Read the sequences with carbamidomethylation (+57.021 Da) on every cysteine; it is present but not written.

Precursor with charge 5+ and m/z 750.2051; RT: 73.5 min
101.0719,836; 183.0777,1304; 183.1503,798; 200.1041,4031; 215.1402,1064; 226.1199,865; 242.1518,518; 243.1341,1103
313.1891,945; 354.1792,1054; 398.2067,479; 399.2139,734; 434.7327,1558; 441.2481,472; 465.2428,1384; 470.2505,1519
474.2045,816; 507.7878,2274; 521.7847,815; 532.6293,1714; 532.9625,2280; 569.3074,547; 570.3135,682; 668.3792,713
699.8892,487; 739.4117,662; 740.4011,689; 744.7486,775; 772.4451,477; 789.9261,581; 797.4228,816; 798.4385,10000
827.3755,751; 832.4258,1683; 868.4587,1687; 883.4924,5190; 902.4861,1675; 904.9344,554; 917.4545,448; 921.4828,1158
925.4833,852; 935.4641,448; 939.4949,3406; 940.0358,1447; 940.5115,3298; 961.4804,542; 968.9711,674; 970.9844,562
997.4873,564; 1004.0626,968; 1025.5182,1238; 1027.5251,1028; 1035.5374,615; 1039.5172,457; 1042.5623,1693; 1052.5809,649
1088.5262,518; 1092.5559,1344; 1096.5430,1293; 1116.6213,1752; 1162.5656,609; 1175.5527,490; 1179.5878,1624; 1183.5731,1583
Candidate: LEGEFKQPIPASSMPQQIGIPTSSLTQVVHSAGRR
Match probability: 90%
Modified residues: none
Molecular formula: C163H268N48O51S
Calculated mass: 3745.9574 Da
Cleavages seen: 10 of 34
Protein: Serine/threonine-protein kinase WNK1 (WNK1, Q9H4A3)
Position in protein: 1223-1257
Organism: Homo sapiens
Precursor neutral mass: 3745.989 Da
Order not shown by the fragments: L1-E2, G3-Q7, A11-M14, P15-Q16, G19-I20, P21-R35
Ions assigned: 101.0719 -> imm Q; 215.1402 -> a2; 226.1199 -> int QP; 242.1518 -> int QI; 243.1341 -> b2; 354.1792 -> int PQQ; 465.2428 -> b8^2+; 474.2045 -> int PASSM; 521.7847 -> b9^2+; 532.6293 -> y15^3+; 532.9625 -> y15^3+ iso1; 570.3135 -> b10^2+; 744.7486 -> y21^3+; 789.9261 -> y15-NH3^2+; 798.4385 -> y15^2+; 832.4258 -> b7; 883.4924 -> y17^2+; 902.4861 -> y26^3+; 940.0358 -> y18^2+; 1004.0626 -> y19^2+; 1042.5623 -> b9; 1116.6213 -> y21^2+

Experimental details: The sample was prepared from Homo sapiens. Conditions of this sample: extract: whole proteome; method: triplex SILAC (light/medium/heavy), basic reversed-phase fractionation, Q Exactive; silac mix: light DMSO, medium lenalidomide 1 uM, heavy lenalidomide 10 uM; fraction: 23. Enzyme used for proteolysis: trypsin. These are HCD spectra.